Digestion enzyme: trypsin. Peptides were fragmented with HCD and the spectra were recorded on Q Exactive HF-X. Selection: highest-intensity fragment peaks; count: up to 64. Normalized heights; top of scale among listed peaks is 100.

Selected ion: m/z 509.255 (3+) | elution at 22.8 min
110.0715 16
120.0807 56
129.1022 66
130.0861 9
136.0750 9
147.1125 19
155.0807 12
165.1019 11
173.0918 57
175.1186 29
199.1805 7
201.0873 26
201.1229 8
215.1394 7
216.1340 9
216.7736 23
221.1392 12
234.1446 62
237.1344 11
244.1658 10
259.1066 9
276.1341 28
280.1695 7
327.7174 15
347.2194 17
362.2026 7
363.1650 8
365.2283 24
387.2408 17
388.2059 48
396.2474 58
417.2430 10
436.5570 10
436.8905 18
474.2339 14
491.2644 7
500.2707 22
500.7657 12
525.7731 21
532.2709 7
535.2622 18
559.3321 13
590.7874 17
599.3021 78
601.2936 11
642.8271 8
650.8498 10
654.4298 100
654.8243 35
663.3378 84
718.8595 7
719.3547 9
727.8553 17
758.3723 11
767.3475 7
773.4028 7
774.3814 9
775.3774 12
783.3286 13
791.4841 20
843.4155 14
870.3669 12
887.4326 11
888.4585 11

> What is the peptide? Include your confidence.
1. AEQFYRGDAQGRK - 99%

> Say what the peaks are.
120.0807 immonium F
129.1022 y1-H2O
130.0861 y1-NH3
136.0750 immonium Y
147.1125 y1
173.0918 a2
201.0873 b2
280.1695 y5^2
525.7731 y9^2
559.3321 y5
590.7874 y10-NH3^2
599.3021 y10^2
654.8243 y11-NH3^2
663.3378 y11^2
718.8595 y12-H2O^2
719.3547 y12-NH3^2
727.8553 y12^2

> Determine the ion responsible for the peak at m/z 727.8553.
mz=727.8553; ion=y12^2; description=the last 12 residues (EQFYRGDAQGRK), charge 2+